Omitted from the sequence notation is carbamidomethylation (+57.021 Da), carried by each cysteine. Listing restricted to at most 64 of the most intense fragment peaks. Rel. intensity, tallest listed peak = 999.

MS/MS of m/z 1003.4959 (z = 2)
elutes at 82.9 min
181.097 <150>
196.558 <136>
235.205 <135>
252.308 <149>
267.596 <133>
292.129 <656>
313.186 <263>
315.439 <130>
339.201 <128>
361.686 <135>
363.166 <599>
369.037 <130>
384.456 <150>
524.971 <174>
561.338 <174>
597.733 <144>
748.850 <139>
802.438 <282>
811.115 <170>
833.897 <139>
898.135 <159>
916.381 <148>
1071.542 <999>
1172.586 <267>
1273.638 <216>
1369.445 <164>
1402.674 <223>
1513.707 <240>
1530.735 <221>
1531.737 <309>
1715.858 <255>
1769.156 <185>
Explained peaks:
m/z 292.129: b2
m/z 313.186: internal-QAI
m/z 363.166: b3
m/z 802.438: y8
m/z 1071.542: y11
m/z 1172.586: y12
m/z 1273.638: y13
m/z 1402.674: y14
m/z 1513.707: y15-NH3
m/z 1530.735: y15
m/z 1531.737: y15 isotope
ID: YQAIQETTPGDLELAGGSR
Confidence: probable, 90%
Modified residues: none
Calculated monoisotopic mass: 2004.9752 Da
Explained intensity: 57%
Cleavages seen: 8 of 18
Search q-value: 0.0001
Species: Sparus aurata

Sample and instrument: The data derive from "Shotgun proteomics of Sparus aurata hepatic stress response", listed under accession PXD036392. In terms of species, the sample is from Sparus aurata. The sample: material: liver; trial: overcrowding; time: 54 days. Enzymatic digestion was performed using trypsin. Recorded on Q Exactive.